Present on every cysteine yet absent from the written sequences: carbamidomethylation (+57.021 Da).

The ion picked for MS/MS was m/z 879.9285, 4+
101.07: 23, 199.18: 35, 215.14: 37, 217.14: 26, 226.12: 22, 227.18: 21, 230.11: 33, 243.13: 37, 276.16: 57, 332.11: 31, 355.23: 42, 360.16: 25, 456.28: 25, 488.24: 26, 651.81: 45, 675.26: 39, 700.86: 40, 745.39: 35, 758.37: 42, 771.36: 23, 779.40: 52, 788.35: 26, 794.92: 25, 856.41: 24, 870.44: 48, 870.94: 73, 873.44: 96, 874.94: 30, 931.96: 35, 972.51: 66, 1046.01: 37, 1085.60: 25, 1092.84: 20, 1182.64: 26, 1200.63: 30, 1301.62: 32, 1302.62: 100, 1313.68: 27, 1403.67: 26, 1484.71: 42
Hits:
1. IESSSSHVAEGQTLDLNCVVQGQAHAQVTWHK - about even
Ions assigned: imm Q at 101.07; a2 at 215.14; b2 at 243.13; y13²⁺ at 745.39; b15²⁺ at 771.36; y14²⁺ at 794.92; y15²⁺ at 874.94; y16²⁺ at 931.96; y18²⁺ at 1046.01; y23-NH3²⁺ at 1301.62
Another precursor seems to contribute: MLDAEDIVGTARPDEK, 2+, precursor 880.43. Ions: y2 at 276.16; b3 at 360.16; y4 at 488.24; b6 at 675.26; b7 at 788.35; y8 at 873.44; y9 at 972.51; y10 at 1085.60; y11 at 1200.63; b14 at 1484.71

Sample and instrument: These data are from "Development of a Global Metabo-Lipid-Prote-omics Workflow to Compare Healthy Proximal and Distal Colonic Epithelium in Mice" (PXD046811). The analysed material came from Mus musculus. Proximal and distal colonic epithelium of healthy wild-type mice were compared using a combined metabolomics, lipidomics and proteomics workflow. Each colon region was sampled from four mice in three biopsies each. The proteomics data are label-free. Sample details: genotype: wild type; health: healthy. Proteins were proteolysed with trypsin. Instrument used: Q Exactive HF-X. Fragmentation used: HCD.